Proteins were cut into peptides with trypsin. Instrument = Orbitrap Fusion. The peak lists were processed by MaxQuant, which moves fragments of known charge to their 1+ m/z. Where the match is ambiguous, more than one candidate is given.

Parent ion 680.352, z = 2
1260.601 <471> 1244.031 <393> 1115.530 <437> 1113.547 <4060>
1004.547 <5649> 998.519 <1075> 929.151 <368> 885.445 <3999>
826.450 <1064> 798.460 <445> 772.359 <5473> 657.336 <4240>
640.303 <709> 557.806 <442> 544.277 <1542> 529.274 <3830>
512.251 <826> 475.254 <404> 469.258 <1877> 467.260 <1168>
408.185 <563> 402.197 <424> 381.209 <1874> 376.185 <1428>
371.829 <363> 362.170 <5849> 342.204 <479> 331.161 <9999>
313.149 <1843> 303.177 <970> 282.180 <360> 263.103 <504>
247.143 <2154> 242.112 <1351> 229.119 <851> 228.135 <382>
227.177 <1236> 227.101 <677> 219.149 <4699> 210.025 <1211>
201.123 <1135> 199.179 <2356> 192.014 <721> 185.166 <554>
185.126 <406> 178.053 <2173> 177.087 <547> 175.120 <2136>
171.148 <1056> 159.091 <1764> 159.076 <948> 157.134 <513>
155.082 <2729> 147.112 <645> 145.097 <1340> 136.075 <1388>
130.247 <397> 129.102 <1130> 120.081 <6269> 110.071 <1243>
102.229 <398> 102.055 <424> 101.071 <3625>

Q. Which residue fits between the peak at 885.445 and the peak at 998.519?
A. gap=113.074; residue=leucine or isoleucine (L/I); residue mass=113.084

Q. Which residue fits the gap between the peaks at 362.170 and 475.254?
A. The match is leucine or isoleucine (L/I): gap 113.084, residue mass 113.084.

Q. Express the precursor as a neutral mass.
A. Taking the proton mass 1.00728 off the m/z and then multiplying by 2 gives 1358.689 Da.

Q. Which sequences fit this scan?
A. VFDLLDQPEQR, 0.99

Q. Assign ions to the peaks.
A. Imm-F = 120.081, b3 = 362.170, y6 = 772.359, a2 = 219.149, y5 = 657.336, y9 = 1113.547, y7 = 885.445, y4 = 529.274, Imm-Q = 101.071, internal LL-CO = 199.179, b2 = 247.143, y1 = 175.120, internal FDL = 376.185, internal LL = 227.177, internal DL-CO = 201.123, y8 = 998.519, y2 = 303.177, internal DL = 229.119, y4-NH3 = 512.251, y5-NH3 = 640.303, internal PE = 227.101, internal FD = 263.103, internal DLL = 342.204, y10 = 1260.601, Imm-E = 102.055, b4 = 475.254